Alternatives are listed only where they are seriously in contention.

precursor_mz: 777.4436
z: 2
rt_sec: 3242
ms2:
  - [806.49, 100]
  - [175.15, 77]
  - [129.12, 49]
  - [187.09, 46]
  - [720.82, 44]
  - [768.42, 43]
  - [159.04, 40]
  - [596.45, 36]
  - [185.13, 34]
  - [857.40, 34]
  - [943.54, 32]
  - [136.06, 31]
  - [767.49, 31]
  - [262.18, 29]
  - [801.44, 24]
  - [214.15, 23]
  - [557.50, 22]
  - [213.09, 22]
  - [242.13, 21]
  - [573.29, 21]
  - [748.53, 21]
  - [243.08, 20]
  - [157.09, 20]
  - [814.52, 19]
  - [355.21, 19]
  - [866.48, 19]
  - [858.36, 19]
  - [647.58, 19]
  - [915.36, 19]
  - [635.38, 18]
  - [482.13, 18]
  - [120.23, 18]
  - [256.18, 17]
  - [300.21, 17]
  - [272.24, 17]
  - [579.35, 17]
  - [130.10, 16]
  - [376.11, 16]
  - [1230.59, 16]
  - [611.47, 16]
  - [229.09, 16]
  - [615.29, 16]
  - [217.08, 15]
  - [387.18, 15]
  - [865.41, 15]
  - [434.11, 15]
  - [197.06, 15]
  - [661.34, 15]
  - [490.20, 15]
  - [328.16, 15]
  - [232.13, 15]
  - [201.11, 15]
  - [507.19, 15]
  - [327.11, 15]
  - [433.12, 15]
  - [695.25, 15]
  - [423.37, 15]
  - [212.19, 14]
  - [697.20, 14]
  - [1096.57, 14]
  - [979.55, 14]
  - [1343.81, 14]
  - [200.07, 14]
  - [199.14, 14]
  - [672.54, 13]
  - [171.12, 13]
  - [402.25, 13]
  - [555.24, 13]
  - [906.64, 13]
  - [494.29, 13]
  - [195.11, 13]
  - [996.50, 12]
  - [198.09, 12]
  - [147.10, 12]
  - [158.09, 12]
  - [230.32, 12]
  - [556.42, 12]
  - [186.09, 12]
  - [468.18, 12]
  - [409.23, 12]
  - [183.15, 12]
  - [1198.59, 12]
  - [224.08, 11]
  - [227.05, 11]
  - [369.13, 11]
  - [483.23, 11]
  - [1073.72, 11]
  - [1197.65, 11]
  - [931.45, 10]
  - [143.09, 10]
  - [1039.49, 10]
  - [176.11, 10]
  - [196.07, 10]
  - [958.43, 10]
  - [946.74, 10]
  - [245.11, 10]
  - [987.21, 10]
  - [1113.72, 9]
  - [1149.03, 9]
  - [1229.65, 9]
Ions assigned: 157.09: y1-18, 175.15: y1, 183.15: a2, 214.15: y2-18, 232.13: y2, 355.21: y7^2+, 402.25: y4, 557.50: y11^2+, 579.35: y6-17, 596.45: y6, 611.47: b6, 672.54: y13^2+, 720.82: y14^2+, 768.42: precursor-18^2+, 806.49: y8, 943.54: y9, 1113.72: y11, 1343.81: y13
Best match: IPETGLHPLPPGLGR
Conf.: very high, 99%
PTMs: none
Calculated monoisotopic mass: 1552.8726 Da
Precursor error: +0.1 ppm
Intensity explained: 28%
Taxon: Mycolicibacterium smegmatis

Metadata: Sampled organism(s): Mycolicibacterium smegmatis. Sample details: material: whole cells; medium: Middlebrook 7H9; time: mid-exponential phase (OD600 0.8); genotype: nagA deletion mutant. The peptides come from proteins digested with trypsin. The data come from Orbitrap Fusion. Fragment tolerance: 0.5 m/z.